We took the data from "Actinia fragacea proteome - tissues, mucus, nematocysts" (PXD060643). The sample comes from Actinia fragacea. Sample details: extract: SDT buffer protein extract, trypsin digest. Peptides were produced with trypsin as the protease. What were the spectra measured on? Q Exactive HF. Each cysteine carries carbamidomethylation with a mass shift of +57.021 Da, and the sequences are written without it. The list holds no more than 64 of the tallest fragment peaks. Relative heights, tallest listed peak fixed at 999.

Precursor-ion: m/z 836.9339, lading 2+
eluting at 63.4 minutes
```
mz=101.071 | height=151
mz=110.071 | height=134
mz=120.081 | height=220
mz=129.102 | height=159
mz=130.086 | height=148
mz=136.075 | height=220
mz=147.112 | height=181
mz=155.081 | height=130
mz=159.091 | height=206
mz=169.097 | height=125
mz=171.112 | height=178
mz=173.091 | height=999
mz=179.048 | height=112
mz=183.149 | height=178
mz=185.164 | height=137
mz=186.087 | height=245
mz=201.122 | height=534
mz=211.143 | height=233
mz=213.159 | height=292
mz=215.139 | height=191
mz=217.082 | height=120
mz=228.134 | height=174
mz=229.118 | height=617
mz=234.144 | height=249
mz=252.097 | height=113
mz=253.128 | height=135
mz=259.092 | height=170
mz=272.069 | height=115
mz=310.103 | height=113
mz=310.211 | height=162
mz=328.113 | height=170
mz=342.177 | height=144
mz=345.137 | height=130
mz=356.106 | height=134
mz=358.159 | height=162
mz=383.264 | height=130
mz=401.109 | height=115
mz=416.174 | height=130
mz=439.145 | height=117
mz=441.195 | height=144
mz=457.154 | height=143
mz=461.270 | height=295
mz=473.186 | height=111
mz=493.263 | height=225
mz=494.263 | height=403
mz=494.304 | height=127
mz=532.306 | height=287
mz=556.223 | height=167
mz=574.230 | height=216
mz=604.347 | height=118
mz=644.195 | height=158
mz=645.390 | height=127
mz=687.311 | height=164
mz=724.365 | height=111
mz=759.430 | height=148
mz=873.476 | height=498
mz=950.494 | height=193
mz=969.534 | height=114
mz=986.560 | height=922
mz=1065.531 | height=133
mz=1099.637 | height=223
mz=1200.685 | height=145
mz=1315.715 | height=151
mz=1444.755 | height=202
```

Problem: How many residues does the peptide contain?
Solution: Peptide length = 15 residues.

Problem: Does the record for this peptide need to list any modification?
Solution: No, none.

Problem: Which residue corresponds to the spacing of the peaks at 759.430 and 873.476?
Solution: The step is 114.046; asparagine (N) has residue mass 114.043 and matches it.

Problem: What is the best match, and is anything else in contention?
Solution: VEEDTIINNLANLSK, 0.90

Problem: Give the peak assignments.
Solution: 147.112 = y1 | 234.144 = y2 | 461.270 = y4 | 532.306 = y5 | 645.390 = y6 | 759.430 = y7 | 873.476 = y8 | 986.560 = y9 | 1099.637 = y10 | 1200.685 = y11 | 1315.715 = y12 | 1444.755 = y13 | 229.118 = b2 | 358.159 = b3 | 473.186 = b4 | 574.230 = b5 | 687.311 = b6 | 129.102 = y1-H2O | 130.086 = y1-NH3 | 969.534 = y9-NH3 | 556.223 = b5-H2O | 201.122 = a2 | 186.087 = int(AN) | 215.139 = int(TI) | 217.082 = int(DT) | 228.134 = int(IN) | 259.092 = int(EE) | 342.177 = int(INN)

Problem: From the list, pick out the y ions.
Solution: y1, y2, y4, y5, y6, y7, y8, y9, y10, y11, y12 and y13.

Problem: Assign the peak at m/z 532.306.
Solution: The peak at m/z 532.306 comes from y5, that is, the last 5 residues (ANLSK), charge 1+.

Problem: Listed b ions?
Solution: b2, b3, b4, b5 and b6.